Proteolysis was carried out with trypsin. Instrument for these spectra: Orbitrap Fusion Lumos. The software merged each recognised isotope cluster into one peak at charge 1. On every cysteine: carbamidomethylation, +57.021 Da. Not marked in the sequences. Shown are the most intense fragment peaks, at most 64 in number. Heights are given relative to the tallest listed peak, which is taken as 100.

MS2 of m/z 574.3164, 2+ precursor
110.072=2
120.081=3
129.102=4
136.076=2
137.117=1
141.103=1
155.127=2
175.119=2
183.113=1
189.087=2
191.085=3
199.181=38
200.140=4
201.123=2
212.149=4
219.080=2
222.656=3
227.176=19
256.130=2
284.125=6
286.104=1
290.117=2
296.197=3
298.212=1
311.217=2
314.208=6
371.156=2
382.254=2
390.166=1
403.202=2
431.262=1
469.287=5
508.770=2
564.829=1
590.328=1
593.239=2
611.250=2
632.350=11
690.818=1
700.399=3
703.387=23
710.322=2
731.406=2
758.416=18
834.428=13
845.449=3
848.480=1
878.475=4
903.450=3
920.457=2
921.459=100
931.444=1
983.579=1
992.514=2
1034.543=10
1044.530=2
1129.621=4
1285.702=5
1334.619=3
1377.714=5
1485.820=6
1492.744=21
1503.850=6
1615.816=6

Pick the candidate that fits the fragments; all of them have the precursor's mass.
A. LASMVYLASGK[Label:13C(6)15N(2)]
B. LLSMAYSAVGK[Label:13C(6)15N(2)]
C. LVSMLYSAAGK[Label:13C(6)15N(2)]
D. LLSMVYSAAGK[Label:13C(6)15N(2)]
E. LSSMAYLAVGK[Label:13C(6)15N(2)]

Choice B, LLSMAYSAVGK[Label:13C(6)15N(2)].

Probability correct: 99%
Fragment ions: 136.076 Y immonium, 137.117 y1-H2O, 155.127 y1, 183.113 LS-H2O internal, 191.085 SM-CO internal, 199.181 a2, 201.123 LS internal, 212.149 y2, 219.080 SM internal, 227.176 b2, 290.117 SMA internal, 296.197 b3-H2O, 311.217 y3, 314.208 b3, 382.254 y4, 403.202 LSMA internal, 469.287 y5, 508.770 y10-H2O 2+, 632.350 y6, 703.387 y7, 834.428 y8, 903.450 y9-H2O, 921.459 y9, 1034.543 y10